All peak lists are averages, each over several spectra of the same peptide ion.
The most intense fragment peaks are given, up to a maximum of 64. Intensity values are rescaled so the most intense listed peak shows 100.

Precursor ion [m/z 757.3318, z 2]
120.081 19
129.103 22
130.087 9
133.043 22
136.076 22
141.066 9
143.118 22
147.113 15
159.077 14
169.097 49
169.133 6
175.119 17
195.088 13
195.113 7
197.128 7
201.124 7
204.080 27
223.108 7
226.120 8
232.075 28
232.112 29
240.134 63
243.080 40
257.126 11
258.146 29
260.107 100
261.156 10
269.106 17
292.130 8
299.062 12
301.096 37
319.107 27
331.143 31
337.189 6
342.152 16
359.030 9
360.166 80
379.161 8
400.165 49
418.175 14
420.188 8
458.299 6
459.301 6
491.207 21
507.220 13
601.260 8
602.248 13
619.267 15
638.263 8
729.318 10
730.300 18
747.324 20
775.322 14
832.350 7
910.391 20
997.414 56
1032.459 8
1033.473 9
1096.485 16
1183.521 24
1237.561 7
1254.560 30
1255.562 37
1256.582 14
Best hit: VC(cam)ASVSYQQMHGF
How sure: very strong, 99%
PTMs: carbamidomethylation on C2 | Molecular formula: C65H96N18O20S2 | Theoretical neutral mass: 1512.6490 Da | Bonds covered: 10 of 12 | From protein: D-serine dehydratase (dsdA, P00926) | Protein positions: 397-409
Matched peaks: 120.081 is Imm-F | 133.043 is Imm-C(cam) | 136.076 is Imm-Y | 141.066 is int. AS-H2O | 159.077 is int. AS | 195.088 is int. HG | 204.080 is int. C(cam)A-CO | 223.108 is y2 | 232.075 is int. C(cam)A | 232.112 is a2 | 240.134 is int. ASV-H2O | 257.126 is int. QQ | 258.146 is int. ASV | 260.107 is b2 | 269.106 is int. MH | 292.130 is int. YQ | 301.096 is int. C(cam)AS-H2O | 319.107 is int. C(cam)AS | 331.143 is b3 | 342.152 is y3-H2O | 360.166 is y3 | 379.161 is int. SYQ | 400.165 is b4-H2O | 418.175 is b4 | 420.188 is int. YQQ | 491.207 is y4 | 507.220 is int. SYQQ | 619.267 is y5 | 730.300 is y6-NH3 | 747.324 is y6 | 910.391 is y7 | 997.414 is y8 | 1096.485 is y9 | 1183.521 is y10 | 1254.560 is y11 | 1255.562 is y11 isotope | 1256.582 is y11 2nd isotope

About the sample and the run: Taxon: Escherichia coli. Ions fragmented via HCD.